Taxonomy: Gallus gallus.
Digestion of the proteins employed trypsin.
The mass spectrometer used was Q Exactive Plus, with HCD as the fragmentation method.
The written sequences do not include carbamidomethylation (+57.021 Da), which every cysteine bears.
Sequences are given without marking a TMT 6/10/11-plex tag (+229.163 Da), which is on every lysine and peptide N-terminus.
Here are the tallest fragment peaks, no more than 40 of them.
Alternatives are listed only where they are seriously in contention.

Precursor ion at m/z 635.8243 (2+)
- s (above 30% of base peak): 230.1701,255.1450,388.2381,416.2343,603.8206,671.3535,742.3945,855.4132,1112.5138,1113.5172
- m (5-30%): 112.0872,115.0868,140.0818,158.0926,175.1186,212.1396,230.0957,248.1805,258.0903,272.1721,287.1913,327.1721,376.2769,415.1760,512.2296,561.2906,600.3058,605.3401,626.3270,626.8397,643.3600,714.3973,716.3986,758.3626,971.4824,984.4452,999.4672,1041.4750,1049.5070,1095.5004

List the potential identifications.
GEPSAAPCPR
P(correct): 99%
Next best: none found

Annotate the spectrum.
y1+ (175.1186), y2+ (272.1721), y7+ (758.3626), y8+ (855.4132), y9+ (984.4452), b1+ (287.1913), b2+ (416.2343), b5+ (671.3535), b6+ (742.3945), b8+ (999.4672), y1-NH3+ (158.0926), y2-NH3+ (255.1450), y3-NH3+ (415.1760), y4-NH3+ (512.2296), a2+ (388.2381), a5+ (643.3600), a6+ (714.3973), a8+ (971.4824), internal PC-CO (230.0957), internal PC (258.0903), imm. R-NH3 (112.0872), tag ion (230.1701)